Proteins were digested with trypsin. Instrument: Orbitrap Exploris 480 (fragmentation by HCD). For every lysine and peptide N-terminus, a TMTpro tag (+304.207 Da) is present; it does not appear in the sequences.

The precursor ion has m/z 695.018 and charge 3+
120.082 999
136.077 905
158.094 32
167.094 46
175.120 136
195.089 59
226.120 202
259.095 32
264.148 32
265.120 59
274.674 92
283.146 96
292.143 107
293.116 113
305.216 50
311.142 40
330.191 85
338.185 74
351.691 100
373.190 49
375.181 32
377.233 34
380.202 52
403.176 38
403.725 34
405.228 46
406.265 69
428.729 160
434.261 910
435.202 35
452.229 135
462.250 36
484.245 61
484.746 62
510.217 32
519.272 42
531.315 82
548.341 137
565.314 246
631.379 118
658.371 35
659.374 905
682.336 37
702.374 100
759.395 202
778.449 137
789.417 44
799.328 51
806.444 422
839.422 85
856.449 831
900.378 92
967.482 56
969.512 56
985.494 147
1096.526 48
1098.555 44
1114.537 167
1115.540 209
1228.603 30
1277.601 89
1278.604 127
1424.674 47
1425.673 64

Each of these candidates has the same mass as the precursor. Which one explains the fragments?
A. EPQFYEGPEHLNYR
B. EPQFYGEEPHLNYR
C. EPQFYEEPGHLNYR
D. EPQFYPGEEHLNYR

C.

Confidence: very high
Ion assignments: immonium F = 120.082, b1 = 434.261, immonium Y = 136.077, b3 = 659.374, y7 = 856.449, b4 = 806.444, y4 = 565.314, y9 isotope = 1115.540, y6 = 759.395, internal PQ = 226.120, y9 = 1114.537, y7++ = 428.729, y8 = 985.494, a4 = 778.449, y1 = 175.120, y3 = 452.229, y10 isotope = 1278.604, a3 = 631.379, internal YE = 293.116, internal PGH = 292.143, y5++ = 351.691, y5 = 702.374, internal FY-CO = 283.146, y10 = 1277.601, y7-NH3 = 839.422, b2 = 531.315, y2 = 338.185, a1 = 406.265, y11 isotope = 1425.673, y8-H2O++ isotope = 484.746, y8-H2O++ = 484.245, internal YE-CO = 265.120, internal GH = 195.089, y8-H2O = 967.482, b5 = 969.512, y6++ = 380.202, intact tag = 305.216, internal PQF = 373.190, y9-H2O = 1096.526, y11 = 1424.674, internal GH-CO = 167.094, internal PGHL = 405.228, b4-NH3 = 789.417, b6 = 1098.555, internal PGHLN = 519.272, internal FY = 311.142, internal PGHLNY = 682.336, y3-NH3 = 435.202, y1-NH3 = 158.094, internal EE = 259.095